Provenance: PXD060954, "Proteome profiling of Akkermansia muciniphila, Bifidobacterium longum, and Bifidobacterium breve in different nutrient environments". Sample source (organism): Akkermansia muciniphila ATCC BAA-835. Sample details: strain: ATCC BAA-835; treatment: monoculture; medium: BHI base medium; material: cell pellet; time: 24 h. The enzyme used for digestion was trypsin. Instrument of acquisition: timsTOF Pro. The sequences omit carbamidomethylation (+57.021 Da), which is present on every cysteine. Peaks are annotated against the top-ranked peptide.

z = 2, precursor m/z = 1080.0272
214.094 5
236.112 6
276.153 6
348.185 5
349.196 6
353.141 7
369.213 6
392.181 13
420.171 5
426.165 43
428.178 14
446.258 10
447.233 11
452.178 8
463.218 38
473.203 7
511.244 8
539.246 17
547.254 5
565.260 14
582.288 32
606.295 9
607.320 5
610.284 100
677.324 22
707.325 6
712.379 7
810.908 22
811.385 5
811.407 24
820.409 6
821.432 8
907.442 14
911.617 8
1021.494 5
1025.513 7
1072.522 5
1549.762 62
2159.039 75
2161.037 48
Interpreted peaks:
276.153: y_2
446.258: y_4
606.295: y_5
677.324: y_6
1549.762: y_14
810.908: y_15++
426.165: b_3
539.246: b_4
610.284: b_5
707.325: b_6
820.409: b_7
907.442: b_8
1021.494: b_9
582.288: a_5
2159.039: precursor
369.213: internal APLS
392.181: internal DYL
463.218: internal DYLA
811.407: y_15++ isotope
Assignment: FDYLAPLSNNIAYACAVEK
Probability: 99%
Mods: only the fixed ones; Monoisotopic mass: 2158.0405 Da; Share of listed intensity explained: 72%; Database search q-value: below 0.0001; Protein: NADH-quinone oxidoreductase subunit D (nuoD, B2ULZ0); Position in protein: 90-108